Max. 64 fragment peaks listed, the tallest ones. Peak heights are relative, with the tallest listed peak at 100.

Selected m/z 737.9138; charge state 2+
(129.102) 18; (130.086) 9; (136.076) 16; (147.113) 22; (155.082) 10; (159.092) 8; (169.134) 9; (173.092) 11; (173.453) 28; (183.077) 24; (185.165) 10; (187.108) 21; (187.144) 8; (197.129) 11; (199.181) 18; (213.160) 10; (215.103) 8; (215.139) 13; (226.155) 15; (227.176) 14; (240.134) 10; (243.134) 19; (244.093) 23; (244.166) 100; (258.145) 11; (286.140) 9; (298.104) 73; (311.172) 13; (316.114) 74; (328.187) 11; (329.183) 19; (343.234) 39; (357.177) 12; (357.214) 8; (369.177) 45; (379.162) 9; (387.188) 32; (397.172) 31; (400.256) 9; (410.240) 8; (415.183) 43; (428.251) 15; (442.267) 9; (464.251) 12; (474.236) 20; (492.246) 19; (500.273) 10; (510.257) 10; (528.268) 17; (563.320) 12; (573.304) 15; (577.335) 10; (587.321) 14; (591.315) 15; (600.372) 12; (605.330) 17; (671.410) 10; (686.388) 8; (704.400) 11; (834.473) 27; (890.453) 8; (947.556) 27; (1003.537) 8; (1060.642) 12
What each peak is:
129.102	y1-H2O
130.086	y1-NH3
136.076	Imm-Y
147.113	y1
169.134	internal-VP-CO
173.092	a2
183.077	b2-H2O
185.165	internal-VI-CO
187.108	internal-DV-CO
197.129	internal-VP
199.181	internal-II-CO
213.160	internal-VI
215.103	internal-DV
226.155	y2-H2O
227.176	internal-II
240.134	internal-GSL-H2O
244.166	y2
258.145	internal-GSL
286.140	internal-ADV
298.104	b3-H2O
316.114	b3
328.187	internal-DVI
329.183	internal-AGSL
343.234	y3
357.214	internal-GSLV
379.162	internal-YAGS
387.188	a4
397.172	b4-H2O
415.183	b4
500.273	a5
510.257	b5-H2O
528.268	b5
600.372	y6
671.410	y7
834.473	y8
947.556	y9
1060.642	y10
Candidate peptides:
  EADVIIYAGSLVPK [0.99]
Mods: none
Chemical formula: C68H111N15O21
Calculated monoisotopic mass: 1473.8079 Da
Error: +3.5 ppm
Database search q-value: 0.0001
Protein match: Precorrin-4 C(11)-methyltransferase (cobM, D5R9Z9)
Residues: 31-44
Taxon: Fusobacterium nucleatum
Neutral mass: 1473.813 Da
Order taken from the database: E1-D3, G9-L11

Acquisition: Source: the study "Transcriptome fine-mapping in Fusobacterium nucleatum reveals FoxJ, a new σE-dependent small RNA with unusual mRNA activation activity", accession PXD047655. Organism(s): Fusobacterium nucleatum subsp. nucleatum ATCC 23726. Experimental condition: strain: ATCC 23726; material: cells; genome: NZ_CP028109.1. Peptides were generated by digestion with trypsin. Instrument: Orbitrap Fusion (fragmentation by HCD).